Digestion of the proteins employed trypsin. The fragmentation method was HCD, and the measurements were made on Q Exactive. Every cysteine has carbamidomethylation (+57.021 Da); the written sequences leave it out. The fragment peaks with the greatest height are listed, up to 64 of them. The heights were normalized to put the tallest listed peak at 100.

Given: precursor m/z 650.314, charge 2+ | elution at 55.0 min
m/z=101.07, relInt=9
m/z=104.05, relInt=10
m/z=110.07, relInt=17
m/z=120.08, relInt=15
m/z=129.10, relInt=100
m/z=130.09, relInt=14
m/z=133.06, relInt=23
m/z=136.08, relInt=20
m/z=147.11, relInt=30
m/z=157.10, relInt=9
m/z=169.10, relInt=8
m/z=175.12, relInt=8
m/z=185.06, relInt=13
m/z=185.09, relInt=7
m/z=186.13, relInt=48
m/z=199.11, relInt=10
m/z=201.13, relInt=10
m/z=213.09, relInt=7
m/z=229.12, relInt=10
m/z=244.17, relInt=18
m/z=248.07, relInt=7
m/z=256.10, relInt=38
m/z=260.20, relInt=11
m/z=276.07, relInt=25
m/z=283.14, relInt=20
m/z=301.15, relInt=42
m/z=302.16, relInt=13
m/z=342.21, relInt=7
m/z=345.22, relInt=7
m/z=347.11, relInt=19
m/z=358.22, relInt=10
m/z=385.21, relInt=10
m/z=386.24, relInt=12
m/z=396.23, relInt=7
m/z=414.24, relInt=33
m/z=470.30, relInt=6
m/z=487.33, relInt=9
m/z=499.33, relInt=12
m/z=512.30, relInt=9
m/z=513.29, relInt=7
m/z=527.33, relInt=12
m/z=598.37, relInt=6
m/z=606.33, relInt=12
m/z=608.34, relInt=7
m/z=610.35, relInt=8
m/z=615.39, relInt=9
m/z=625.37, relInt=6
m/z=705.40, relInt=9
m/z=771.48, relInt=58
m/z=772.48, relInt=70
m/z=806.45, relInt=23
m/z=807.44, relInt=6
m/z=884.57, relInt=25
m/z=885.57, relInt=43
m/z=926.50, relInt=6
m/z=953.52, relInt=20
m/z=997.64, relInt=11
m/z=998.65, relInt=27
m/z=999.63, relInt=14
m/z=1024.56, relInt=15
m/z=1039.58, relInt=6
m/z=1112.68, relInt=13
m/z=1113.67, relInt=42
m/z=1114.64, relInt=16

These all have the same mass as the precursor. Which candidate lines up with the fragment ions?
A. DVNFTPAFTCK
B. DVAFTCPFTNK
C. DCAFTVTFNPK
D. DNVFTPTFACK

Choice C, DCAFTVTFNPK. b and y ion matches: 1 for A, 2 for B, 9 for C and 1 for D.

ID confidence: near certain
What each peak is: 120.08 immonium F, 129.10 y1-H2O, 130.09 y1-NH3, 147.11 y1, 244.17 y2, 248.07 a2, 276.07 b2, 347.11 b3, 358.22 y3, 606.33 y5, 705.40 y6, 806.45 y7, 953.52 y8, 1024.56 y9